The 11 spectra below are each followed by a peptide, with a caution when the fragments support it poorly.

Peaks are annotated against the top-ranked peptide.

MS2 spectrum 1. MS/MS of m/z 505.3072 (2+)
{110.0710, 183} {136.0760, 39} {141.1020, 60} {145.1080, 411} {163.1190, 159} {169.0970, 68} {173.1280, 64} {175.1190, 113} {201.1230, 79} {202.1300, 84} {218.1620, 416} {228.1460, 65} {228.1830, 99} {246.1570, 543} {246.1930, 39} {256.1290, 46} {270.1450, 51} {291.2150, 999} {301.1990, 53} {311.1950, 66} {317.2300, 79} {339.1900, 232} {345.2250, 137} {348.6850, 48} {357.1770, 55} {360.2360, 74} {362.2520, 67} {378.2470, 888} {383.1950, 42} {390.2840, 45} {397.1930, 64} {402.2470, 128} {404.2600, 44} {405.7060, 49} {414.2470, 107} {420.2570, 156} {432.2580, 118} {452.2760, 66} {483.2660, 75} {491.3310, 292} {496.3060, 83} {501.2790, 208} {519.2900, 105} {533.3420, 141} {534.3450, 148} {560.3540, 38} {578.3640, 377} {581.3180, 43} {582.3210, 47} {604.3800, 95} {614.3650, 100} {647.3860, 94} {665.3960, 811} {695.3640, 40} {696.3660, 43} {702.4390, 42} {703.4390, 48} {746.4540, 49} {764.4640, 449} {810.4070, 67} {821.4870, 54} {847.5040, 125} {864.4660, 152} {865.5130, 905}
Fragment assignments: tag ion (145.1080) | int SL-CO (173.1280) | int SL (201.1230) | a1 (218.1620) | b1 (246.1570) | y1 (291.2150) | a2 (317.2300) | b2 (345.2250) | y2-H2O (360.2360) | y2 (378.2470) | a3 (404.2600) | b3-H2O (414.2470) | b3 (432.2580) | y3 (491.3310) | precursor-H2O(2+) (496.3060) | b4-H2O (501.2790) | b4 (519.2900) | y4-H2O (560.3540) | y4 (578.3640) | b5-H2O (614.3650) | y5-H2O (647.3860) | y5 (665.3960) | y6-H2O (746.4540) | y6 (764.4640)
Rank 1: [iTRAQ4plex]-TVSSLSK[iTRAQ4plex] (0.95)
Modified residues: an iTRAQ 4-plex tag on the N-terminus and an iTRAQ 4-plex tag on K7
Monoisotopic mass: 1008.6059 Da
Cleavages seen: 6 of 6
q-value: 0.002
Observed mass: 1008.600 Da

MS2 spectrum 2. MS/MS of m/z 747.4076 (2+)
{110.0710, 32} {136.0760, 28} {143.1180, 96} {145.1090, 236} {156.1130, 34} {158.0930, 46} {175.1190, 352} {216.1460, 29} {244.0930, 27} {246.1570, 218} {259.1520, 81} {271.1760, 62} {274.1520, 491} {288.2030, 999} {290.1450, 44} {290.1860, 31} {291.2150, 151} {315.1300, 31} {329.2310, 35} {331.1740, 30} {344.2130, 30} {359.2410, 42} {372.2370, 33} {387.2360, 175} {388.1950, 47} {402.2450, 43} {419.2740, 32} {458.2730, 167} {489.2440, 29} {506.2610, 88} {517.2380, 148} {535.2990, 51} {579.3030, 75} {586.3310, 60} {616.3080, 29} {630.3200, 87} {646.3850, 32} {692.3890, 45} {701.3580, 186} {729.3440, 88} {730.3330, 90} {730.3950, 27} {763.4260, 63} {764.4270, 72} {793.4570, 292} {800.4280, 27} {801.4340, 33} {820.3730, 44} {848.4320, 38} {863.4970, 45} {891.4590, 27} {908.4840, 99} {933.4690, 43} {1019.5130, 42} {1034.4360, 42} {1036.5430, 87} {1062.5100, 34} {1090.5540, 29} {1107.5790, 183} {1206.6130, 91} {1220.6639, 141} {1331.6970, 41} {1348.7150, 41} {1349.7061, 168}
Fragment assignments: no assignments
Rank 1: no confident match
Observed mass: 1492.801 Da

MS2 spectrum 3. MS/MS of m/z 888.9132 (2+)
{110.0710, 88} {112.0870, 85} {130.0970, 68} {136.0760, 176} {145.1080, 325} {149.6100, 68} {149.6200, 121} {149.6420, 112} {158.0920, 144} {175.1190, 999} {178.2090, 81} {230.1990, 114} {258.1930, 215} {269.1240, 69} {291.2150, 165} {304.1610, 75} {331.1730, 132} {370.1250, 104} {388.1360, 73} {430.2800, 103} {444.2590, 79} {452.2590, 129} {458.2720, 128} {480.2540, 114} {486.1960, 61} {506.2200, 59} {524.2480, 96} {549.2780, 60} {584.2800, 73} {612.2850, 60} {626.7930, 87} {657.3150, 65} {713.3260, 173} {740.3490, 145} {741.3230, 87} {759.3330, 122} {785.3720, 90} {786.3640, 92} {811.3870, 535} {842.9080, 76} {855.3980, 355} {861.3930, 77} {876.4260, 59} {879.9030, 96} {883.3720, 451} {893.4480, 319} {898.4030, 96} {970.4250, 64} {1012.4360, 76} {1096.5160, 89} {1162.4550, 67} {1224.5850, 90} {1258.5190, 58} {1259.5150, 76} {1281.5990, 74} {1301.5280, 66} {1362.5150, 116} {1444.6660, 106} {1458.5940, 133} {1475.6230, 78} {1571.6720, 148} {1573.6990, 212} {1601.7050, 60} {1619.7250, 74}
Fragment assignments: no assignments
Rank 1: unassigned
Observed mass: 1775.812 Da

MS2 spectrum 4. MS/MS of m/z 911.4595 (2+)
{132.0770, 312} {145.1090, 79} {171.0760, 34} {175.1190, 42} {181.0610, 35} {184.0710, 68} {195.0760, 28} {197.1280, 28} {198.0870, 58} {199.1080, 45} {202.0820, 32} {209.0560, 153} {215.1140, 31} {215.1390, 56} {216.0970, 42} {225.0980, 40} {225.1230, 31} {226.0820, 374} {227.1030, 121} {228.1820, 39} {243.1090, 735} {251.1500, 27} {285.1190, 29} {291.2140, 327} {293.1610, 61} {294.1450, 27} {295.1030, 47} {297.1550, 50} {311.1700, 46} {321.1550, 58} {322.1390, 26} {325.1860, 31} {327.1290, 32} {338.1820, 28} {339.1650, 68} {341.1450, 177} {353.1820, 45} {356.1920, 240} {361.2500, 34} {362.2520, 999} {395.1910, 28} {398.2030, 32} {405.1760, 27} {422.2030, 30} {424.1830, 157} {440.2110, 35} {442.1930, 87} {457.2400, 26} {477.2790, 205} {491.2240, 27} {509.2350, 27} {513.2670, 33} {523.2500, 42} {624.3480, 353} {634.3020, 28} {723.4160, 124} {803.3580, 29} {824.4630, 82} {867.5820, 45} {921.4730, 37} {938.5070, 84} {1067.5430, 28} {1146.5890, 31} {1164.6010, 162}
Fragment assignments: no assignments
Rank 1: no peptide assigned
Observed mass: 1820.904 Da

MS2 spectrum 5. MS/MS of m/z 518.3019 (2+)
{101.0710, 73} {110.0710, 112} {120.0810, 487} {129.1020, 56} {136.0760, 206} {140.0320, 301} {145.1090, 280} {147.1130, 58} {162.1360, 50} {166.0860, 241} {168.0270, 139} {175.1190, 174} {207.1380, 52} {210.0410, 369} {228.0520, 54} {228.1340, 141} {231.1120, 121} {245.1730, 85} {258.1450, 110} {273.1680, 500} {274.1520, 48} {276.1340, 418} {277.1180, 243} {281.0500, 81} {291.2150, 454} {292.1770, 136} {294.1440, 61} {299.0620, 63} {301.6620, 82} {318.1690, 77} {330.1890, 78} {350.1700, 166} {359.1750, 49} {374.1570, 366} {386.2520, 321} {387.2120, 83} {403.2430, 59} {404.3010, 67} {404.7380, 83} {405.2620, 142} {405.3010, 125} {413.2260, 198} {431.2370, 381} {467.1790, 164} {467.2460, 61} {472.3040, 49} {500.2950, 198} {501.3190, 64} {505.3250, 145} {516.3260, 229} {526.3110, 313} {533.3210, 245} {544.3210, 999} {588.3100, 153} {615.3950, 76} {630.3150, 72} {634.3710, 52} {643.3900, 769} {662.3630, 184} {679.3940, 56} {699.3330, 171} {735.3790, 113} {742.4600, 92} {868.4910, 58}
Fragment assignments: no assignments
Rank 1: not identified
Observed mass: 1034.589 Da

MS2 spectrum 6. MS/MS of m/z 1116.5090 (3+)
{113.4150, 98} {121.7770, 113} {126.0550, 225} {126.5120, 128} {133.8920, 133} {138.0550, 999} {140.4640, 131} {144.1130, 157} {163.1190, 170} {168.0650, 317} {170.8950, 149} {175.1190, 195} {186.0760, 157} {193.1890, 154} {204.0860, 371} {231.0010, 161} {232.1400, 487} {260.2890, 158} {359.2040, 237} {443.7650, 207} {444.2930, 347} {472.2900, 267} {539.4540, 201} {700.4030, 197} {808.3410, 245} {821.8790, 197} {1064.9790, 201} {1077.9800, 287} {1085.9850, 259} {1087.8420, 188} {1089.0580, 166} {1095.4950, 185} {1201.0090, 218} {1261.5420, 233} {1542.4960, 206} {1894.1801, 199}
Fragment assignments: no assignments
Rank 1: no peptide assigned
Observed mass: 3346.505 Da

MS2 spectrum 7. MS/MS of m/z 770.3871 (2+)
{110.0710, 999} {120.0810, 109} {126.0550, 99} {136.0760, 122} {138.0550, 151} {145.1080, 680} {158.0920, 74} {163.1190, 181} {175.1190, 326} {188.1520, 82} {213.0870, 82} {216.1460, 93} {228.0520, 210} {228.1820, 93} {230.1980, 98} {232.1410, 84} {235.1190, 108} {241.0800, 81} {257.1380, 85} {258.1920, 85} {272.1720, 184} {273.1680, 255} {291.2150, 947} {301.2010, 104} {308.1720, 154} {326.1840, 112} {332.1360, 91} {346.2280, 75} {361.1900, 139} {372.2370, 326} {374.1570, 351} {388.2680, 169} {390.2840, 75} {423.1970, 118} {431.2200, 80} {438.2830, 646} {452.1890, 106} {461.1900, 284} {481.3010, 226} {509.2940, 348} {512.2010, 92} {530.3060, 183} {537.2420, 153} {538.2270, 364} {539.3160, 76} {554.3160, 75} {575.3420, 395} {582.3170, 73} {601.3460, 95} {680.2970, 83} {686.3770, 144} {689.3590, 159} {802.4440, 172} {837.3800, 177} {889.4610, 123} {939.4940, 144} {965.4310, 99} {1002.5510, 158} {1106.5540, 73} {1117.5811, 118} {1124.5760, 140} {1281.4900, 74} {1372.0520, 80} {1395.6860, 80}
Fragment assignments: no assignments
Rank 1: not identified
Observed mass: 1538.760 Da

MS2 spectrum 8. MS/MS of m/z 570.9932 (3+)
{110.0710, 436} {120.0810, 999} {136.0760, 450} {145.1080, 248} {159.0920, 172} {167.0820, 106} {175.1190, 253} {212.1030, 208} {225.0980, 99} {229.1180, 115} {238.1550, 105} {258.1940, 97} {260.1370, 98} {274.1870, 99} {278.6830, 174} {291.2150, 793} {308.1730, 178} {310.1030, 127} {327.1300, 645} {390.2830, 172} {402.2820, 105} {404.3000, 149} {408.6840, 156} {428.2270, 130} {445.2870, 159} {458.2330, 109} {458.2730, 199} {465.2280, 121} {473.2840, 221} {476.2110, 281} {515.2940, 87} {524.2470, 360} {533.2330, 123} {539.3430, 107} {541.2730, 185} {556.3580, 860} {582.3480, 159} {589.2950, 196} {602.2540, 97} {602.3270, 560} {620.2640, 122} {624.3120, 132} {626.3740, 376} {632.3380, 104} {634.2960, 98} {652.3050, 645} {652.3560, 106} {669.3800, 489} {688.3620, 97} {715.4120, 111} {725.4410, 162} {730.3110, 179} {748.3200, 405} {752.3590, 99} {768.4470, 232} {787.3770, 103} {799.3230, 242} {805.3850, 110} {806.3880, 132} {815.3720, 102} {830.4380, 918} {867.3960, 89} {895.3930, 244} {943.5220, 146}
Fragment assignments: no assignments
Rank 1: no peptide assigned
Observed mass: 1709.958 Da

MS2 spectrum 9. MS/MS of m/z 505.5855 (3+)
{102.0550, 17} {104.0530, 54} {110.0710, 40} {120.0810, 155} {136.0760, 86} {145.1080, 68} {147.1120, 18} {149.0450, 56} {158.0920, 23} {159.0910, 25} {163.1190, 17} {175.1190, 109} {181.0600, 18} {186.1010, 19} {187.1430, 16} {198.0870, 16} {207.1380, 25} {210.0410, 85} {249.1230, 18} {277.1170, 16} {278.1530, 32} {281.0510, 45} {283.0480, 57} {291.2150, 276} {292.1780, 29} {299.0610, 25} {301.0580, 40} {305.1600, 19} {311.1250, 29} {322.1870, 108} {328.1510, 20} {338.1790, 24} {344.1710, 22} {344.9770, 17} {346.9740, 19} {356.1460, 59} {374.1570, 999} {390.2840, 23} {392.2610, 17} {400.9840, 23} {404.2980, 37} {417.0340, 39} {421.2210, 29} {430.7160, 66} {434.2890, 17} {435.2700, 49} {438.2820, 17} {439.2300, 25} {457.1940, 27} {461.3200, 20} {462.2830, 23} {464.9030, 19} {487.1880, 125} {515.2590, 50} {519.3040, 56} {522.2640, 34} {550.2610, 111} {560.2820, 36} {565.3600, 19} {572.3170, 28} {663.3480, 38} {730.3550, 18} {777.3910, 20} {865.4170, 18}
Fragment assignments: no assignments
Rank 1: unknown
Observed mass: 1513.735 Da

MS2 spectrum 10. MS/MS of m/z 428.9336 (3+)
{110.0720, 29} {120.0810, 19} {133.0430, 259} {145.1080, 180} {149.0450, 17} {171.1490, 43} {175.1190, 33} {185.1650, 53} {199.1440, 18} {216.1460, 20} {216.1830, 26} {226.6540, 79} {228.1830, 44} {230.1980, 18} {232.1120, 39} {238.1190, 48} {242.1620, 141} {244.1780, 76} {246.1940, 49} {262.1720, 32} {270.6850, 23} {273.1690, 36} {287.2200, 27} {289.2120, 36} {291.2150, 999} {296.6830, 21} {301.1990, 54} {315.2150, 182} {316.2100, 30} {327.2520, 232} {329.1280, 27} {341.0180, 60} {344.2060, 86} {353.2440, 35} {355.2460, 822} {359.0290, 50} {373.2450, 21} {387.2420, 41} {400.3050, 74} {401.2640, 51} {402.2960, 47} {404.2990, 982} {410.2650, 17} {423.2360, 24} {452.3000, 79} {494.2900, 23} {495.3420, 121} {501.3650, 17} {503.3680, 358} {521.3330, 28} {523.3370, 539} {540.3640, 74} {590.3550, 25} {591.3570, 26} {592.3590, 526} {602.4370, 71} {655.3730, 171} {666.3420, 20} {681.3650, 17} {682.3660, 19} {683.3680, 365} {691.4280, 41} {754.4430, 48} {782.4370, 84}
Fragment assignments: no assignments
Rank 1: none found
Observed mass: 1283.779 Da

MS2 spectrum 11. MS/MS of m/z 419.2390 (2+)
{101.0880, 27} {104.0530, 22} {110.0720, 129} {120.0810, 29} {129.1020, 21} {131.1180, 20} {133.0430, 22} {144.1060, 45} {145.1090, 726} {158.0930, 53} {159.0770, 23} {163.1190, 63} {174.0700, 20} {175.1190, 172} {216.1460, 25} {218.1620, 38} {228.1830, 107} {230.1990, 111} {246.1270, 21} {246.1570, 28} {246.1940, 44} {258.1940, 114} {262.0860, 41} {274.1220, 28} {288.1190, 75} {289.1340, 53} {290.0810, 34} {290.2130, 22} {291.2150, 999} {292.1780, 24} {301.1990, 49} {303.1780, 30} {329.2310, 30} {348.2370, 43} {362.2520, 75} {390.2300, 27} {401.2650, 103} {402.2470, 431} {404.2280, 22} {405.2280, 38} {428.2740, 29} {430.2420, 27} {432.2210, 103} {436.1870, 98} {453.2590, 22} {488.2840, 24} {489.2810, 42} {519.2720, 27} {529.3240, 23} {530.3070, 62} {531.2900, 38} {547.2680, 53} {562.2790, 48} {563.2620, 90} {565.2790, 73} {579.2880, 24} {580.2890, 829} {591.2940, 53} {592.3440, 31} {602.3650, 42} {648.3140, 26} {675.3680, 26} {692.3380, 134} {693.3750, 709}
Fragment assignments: no assignments
Rank 1: not identified
Observed mass: 836.463 Da

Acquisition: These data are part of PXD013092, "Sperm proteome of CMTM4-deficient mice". The sample under study is from Mus musculus. Cmtm4 knockout mice made by CRISPR-Cas9 show male infertility. Sperm proteins from pooled knockout and wild-type mice were compared by iTRAQ-labelled quantitative proteomics. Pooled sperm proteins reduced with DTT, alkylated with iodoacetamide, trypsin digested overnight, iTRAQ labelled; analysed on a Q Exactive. Proteins were digested with trypsin. The instrument was Q Exactive.